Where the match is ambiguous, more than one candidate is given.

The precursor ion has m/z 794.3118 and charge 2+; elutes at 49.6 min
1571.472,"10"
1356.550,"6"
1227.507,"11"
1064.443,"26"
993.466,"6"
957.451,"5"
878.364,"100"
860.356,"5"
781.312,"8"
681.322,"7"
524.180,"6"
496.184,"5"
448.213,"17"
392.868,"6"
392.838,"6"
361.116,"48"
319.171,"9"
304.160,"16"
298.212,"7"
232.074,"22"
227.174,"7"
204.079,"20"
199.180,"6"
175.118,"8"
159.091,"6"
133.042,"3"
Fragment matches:
133.042	a1
159.091	imm. W
175.118	y1
204.079	a2
232.074	b2
319.171	y3
361.116	b3
448.213	y4
496.184	a4
524.180	b4
781.312	y7
860.356	y8-H2O
878.364	y8
1064.443	y9
1227.507	y10
1356.550	y11
Candidate: C(cam)AEYWPSMDEGSR
Assignment confidence: firm, 99%
Modifications: carbamidomethylation on C1
Elemental formula: C66H94N18O24S2
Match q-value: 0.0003
Protein: Receptor-type tyrosine-protein phosphatase C (PTPRC, A0AAA9S9Q3)
Position in protein: 791-803
Measured neutral mass: 1586.609 Da
Stretches of unproven order: C1-A2, S7-D9, G11-S12

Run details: Origin (species): Bos taurus. Sample conditions: strain: TBL20 (BL20 infected with Theileria annulata Hissar); material: extracellular vesicles from culture supernatant; treatment: Theileria annulata infection; time: 12 hours conditioning; medium: RPMI with 20% EV-depleted fetal calf serum; extract: ultracentrifugation EV pellet, tryptic digest. The digestion used trypsin. Instrument: Q Exactive.